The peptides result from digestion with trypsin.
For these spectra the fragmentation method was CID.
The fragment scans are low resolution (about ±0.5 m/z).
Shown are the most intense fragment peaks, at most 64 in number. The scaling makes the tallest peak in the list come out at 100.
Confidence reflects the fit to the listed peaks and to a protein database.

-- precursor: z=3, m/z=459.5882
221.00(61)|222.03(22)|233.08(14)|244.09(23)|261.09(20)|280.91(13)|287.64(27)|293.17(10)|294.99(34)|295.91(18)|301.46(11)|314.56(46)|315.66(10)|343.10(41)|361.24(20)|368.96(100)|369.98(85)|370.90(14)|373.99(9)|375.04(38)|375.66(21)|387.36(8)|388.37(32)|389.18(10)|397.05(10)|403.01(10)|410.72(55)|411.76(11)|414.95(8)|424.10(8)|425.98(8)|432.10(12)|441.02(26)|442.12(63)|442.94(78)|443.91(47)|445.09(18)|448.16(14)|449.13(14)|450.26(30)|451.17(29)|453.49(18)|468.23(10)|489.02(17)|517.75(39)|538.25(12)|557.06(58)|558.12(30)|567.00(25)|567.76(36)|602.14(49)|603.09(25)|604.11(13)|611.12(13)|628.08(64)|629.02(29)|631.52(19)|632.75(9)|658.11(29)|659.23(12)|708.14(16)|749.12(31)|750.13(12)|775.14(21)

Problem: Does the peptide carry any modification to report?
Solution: Yes, the peptide carries oxidation on M3.

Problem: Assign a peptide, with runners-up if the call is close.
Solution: IVM[Oxidation]ELFADVVPK (prob. 0.99)

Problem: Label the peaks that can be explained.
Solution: y2 = 244.09, y6^2+ = 314.56, y3 = 343.10, b6^2+ = 375.04, y7^2+ = 388.37, b7^2+ = 410.72, y4-H2O = 424.10, y4 = 442.12, b8^2+ = 468.23, b4 = 489.02, b9^2+ = 517.75, y5 = 557.06, b10^2+ = 567.76, b5 = 602.14, b5 isotope = 603.09, y6 = 628.08, y6 isotope = 629.02, b6 = 749.12, b6 isotope = 750.13, y7 = 775.14

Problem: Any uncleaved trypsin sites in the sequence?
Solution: None were missed.

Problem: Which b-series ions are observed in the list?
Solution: b4, b5, b6, b7, b8, b9 and b10.